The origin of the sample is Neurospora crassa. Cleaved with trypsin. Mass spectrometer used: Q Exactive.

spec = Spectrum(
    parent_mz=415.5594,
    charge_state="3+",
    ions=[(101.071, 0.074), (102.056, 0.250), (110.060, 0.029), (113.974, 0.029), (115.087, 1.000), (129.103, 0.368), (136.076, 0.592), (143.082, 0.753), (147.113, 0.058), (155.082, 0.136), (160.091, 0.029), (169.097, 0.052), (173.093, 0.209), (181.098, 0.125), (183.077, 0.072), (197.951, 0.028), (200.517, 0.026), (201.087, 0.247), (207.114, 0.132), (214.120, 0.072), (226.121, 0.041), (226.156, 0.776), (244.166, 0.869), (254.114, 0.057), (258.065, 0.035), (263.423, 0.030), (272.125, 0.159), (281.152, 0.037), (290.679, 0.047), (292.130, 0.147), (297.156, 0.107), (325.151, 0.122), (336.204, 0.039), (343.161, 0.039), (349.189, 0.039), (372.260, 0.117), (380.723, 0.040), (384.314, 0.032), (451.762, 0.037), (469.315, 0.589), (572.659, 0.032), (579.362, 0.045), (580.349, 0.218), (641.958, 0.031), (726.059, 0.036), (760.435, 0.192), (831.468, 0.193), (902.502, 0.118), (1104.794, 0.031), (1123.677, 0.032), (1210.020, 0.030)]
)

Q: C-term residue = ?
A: Lysine [K].

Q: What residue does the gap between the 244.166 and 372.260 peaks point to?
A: It works out to 128.094, which fits lysine (K) (residue mass 128.095).

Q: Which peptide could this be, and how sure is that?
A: AAEAAAYQPKPK (prob. 99%)

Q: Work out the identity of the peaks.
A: y1 = 147.113 | y2 = 244.166 | y3 = 372.260 | y4 = 469.315 | y6 = 760.435 | y6^2+ = 380.723 | y7 = 831.468 | y8 = 902.502 | y8^2+ = 451.762 | b2 = 143.082 | b3 = 272.125 | b4 = 343.161 | y1-H2O = 129.103 | y2-H2O = 226.156 | y5-NH3 = 580.349 | y5-NH3^2+ = 290.679 | b3-H2O = 254.114 | b4-H2O = 325.151 | a2 = 115.087 | internal AE-CO = 173.093 | internal AE-H2O = 183.077 | internal AE = 201.087 | internal AAA = 214.120 | internal QP = 226.121 | internal YQ = 292.130 | imm. Q = 101.071 | imm. E = 102.056 | imm. Y = 136.076

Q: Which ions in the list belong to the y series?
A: y1, y2, y3, y4, y6, y7 and y8.

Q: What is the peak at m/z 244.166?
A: The m/z 244.166 peak is y2, meaning the last 2 residues (PK), charge 1+.

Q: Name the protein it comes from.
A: Plasma membrane ATPase (pma-1, P07038), residues 25 to 36.

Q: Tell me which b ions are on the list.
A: b2, b3 and b4.